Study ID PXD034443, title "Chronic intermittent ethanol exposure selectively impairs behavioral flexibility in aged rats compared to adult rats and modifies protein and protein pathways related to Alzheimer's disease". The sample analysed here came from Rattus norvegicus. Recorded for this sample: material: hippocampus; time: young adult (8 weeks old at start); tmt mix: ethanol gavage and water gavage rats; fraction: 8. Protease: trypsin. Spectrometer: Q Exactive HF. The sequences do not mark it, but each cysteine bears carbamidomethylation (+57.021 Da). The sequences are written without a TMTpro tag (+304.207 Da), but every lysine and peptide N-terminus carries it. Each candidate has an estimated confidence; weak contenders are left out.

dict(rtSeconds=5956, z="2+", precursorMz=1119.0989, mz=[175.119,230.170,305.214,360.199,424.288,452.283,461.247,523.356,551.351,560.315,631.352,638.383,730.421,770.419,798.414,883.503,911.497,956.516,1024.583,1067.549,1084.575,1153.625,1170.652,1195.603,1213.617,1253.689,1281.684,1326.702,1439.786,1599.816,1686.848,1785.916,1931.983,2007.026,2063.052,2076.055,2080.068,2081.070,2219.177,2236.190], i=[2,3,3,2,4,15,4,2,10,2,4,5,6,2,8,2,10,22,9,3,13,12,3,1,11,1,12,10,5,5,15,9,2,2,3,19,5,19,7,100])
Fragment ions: 175.119 -> y1; 360.199 -> y4; 461.247 -> y5; 560.315 -> y6; 631.352 -> y7; 730.421 -> y8; 956.516 -> y10; 1084.575 -> y11; 1213.617 -> y12; 1326.702 -> y13; 1439.786 -> y14; 1599.816 -> y15; 1686.848 -> y16; 1785.916 -> y17; 452.283 -> b1; 551.351 -> b2; 638.383 -> b3; 798.414 -> b4; 911.497 -> b5; 1024.583 -> b6; 1153.625 -> b7; 1281.684 -> b8; 1067.549 -> y11-NH3; 1195.603 -> y12-H2O; 424.288 -> a1; 523.356 -> a2; 770.419 -> a4; 883.503 -> a5; 1253.689 -> a8; 305.214 -> intact tag
ID: FVSCLLEQPEVAVTGAGR
Reliability: very strong, 99%
Theoretical neutral mass: 2236.1846 Da; Error: -0.6 ppm; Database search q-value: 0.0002; Precursor neutral mass: 2236.183 Da